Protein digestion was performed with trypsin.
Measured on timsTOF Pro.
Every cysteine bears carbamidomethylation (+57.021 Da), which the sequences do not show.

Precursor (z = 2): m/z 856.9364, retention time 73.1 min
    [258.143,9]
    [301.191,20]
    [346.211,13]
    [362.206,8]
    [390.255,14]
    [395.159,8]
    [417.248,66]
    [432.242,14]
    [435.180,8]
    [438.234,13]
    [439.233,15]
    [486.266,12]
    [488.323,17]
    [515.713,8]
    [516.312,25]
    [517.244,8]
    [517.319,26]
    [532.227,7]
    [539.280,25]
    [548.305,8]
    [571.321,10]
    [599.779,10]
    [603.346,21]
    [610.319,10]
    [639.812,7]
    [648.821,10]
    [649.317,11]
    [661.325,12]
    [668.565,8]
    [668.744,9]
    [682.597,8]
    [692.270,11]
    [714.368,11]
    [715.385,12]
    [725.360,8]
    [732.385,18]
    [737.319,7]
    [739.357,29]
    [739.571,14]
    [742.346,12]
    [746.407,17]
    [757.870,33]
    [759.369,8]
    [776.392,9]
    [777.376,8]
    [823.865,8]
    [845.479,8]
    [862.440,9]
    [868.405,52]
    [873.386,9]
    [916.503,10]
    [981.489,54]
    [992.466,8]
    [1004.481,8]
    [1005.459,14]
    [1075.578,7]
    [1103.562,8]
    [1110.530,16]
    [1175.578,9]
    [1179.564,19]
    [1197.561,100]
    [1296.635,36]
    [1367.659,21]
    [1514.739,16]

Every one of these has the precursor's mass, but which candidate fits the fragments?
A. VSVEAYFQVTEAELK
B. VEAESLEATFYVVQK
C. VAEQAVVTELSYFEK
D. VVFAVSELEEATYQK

Final answer: D, VVFAVSELEEATYQK.

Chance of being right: 99%
What each peak is:
258.143: y2-NH3
346.211: b3
417.248: b4
438.234: y3
488.323: a5
516.312: b5
539.280: y4
603.346: b6
610.319: y5
639.812: y11-H2O++
648.821: y11++
649.317: y11++ 13C
732.385: b7
739.357: y6
757.870: y13++
845.479: b8
868.405: y7
981.489: y8
1103.562: b10
1110.530: y9
1179.564: y10-H2O
1197.561: y10
1296.635: y11
1367.659: y12
1514.739: y13